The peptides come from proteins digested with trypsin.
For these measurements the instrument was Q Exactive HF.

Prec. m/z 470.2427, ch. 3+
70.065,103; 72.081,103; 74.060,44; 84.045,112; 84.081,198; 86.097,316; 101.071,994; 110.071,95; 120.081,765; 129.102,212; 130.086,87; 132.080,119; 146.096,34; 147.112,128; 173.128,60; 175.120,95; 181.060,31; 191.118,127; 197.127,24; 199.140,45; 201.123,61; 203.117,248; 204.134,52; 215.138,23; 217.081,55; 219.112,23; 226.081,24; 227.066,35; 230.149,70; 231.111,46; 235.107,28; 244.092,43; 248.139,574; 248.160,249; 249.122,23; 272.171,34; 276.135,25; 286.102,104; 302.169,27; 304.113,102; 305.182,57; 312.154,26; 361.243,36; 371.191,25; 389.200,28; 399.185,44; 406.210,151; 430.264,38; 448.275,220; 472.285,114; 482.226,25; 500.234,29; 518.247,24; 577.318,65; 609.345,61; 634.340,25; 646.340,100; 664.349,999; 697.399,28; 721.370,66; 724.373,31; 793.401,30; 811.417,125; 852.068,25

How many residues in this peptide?
It contains 12 residues.

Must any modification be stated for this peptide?
No reportable modification.

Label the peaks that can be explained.
101.071 is a1; 86.097 is Imm-L/I; 472.285 is y4; 84.045 is Imm-Q-NH3; 72.081 is Imm-V; 70.065 is Imm-P; 175.120 is y1; 110.071 is Imm-H; 609.345 is y5; 74.060 is Imm-T; 244.092 is b2; 227.066 is b2-NH3; 272.171 is y2; 724.373 is y6; 226.081 is b2-H2O

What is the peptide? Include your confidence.
QDQLTVDHTVPR (98%)

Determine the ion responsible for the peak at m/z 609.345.
The peak at m/z 609.345 is the ion y5, which here means the last 5 residues (HTVPR), charge 1+.

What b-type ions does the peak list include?
b2.

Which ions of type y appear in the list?
y1, y2, y4, y5 and y6.

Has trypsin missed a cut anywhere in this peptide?
There are none.